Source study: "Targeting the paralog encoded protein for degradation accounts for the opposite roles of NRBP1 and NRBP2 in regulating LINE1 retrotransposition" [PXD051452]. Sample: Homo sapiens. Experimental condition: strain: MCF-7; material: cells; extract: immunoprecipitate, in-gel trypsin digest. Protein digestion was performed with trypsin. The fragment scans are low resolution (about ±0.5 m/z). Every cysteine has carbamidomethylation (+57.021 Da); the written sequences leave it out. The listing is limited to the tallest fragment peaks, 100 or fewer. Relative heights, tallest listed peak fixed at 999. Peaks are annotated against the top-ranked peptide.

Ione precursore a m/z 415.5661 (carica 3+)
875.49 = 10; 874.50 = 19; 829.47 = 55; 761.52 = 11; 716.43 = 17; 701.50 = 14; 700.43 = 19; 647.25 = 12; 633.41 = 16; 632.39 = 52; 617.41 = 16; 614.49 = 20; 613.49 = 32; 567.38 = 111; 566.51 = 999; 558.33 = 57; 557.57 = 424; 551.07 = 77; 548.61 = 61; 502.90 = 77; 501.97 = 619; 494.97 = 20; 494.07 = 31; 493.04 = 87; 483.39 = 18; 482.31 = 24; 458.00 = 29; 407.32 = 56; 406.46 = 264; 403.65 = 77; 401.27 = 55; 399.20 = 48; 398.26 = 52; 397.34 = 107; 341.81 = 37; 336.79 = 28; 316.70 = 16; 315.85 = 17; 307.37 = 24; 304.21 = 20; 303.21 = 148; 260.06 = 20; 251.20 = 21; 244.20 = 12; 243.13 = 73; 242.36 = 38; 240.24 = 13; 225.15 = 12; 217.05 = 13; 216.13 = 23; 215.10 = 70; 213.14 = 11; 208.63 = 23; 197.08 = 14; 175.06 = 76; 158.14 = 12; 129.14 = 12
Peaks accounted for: 175.06 y1; 208.63 y3^2; 215.10 a2; 243.13 b2; 303.21 y2; 307.37 b5^2; 341.81 b6-H2O^2; 406.46 b7-H2O^2; 493.04 y8-H2O^2; 501.97 y8^2; 557.57 y9-H2O^2; 566.51 y9^2; 613.49 b5; 632.39 y5; 633.41 y5+i; 700.43 b6; 829.47 b7; 874.50 y7; 875.49 y7+i
Hits:
* IEKLESEIQR [99%]
Mods: none
Monoisotopic mass: 1243.6772 Da
Share of listed intensity explained: 71%
Bonds covered: 8 of 9
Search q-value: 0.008
Protein match: Angiomotin-like protein 2 (AMOTL2, Q9Y2J4)
Protein's organism: Homo sapiens
Residues the ladder does not order: L4-E5